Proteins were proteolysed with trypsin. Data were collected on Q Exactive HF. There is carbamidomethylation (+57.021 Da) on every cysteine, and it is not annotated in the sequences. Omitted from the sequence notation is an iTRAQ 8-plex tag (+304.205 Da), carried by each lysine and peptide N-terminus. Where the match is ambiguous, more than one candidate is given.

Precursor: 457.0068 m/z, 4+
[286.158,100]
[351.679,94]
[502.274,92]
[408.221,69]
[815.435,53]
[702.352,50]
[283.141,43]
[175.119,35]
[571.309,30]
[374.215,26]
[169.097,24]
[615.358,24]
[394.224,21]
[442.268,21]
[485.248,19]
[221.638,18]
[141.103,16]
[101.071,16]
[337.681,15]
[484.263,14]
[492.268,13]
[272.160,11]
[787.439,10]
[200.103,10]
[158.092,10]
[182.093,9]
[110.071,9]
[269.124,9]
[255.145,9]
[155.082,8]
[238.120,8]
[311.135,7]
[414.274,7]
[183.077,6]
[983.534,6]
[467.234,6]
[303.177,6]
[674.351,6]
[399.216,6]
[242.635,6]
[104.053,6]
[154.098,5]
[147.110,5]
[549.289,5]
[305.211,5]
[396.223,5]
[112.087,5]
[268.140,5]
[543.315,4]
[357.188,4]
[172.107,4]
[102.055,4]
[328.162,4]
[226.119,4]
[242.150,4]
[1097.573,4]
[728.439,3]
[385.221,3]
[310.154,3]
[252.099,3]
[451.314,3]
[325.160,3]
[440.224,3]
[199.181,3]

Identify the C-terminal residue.
Arginine (R)

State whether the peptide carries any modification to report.
No, there is none to report.

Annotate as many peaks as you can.
b2^2+: 286.158
b3^2+: 351.679
y4: 502.274
b4^2+: 408.221
b4: 815.435
b3: 702.352
internal PAN: 283.141
y1: 175.119
b2: 571.309
y3: 374.215
internal PA: 169.097
y5: 615.358
b1: 442.268
y4-NH3: 485.248
b1^2+: 221.638
internal PA-CO: 141.103
immonium Q: 101.071
y4-H2O: 484.263
b6^2+: 492.268
a4: 787.439
internal QA: 200.103
y1-NH3: 158.092
immonium H: 110.071
a1: 414.274
b6: 983.534
y2: 303.177
a3: 674.351
b4-H2O^2+: 399.216
immonium M: 104.053
b7^2+: 549.289
tag ion: 305.211
internal LPAN: 396.223
immonium R-NH3: 112.087
a2: 543.315
y3-NH3: 357.188
internal QA-CO: 172.107
immonium E: 102.055
internal QAQ: 328.162
internal IQ: 242.150
b7: 1097.573
y6: 728.439

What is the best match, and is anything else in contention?
HEMLPANLIQAQR
Confidence: near certain, 99%